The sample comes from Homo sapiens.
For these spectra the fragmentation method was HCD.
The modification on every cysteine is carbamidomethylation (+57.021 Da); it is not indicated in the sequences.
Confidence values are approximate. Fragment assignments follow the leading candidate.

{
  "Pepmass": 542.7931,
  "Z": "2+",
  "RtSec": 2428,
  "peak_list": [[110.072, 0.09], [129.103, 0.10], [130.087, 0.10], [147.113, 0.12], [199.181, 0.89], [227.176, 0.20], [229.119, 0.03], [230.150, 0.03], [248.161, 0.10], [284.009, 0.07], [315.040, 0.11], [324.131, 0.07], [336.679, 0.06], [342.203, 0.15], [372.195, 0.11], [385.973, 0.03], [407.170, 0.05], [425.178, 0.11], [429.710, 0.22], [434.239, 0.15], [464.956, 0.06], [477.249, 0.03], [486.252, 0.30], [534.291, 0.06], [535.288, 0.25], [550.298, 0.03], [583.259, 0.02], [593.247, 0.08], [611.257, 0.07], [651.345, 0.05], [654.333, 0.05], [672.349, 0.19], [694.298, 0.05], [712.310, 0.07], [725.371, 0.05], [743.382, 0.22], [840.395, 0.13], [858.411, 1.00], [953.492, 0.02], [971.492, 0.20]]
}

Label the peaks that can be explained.
147.113	y1
248.161	y2
434.239	y3
535.288	y4
672.349	y5
336.679	y5++
743.382	y6
372.195	y6++
858.411	y7
429.710	y7++
971.492	y8
486.252	y8++
227.176	b2
342.203	b3
550.298	b5
651.345	b6
129.103	y1-H2O
130.087	y1-NH3
230.150	y2-H2O
654.333	y5-H2O
725.371	y6-H2O
840.395	y7-H2O
953.492	y8-H2O
477.249	y8-H2O++
199.181	a2
229.119	LD internal
324.131	DAH internal
425.178	DAHT internal
110.072	immonium H

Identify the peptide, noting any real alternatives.
1) LLDAHTWTK | 99%

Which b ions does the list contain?
b2, b3, b5 and b6.

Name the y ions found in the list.
y1, y2, y3, y4, y5, y6, y7 and y8.

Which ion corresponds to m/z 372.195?
m/z 372.195 represents y6++, namely the last 6 residues (AHTWTK), charge 2+.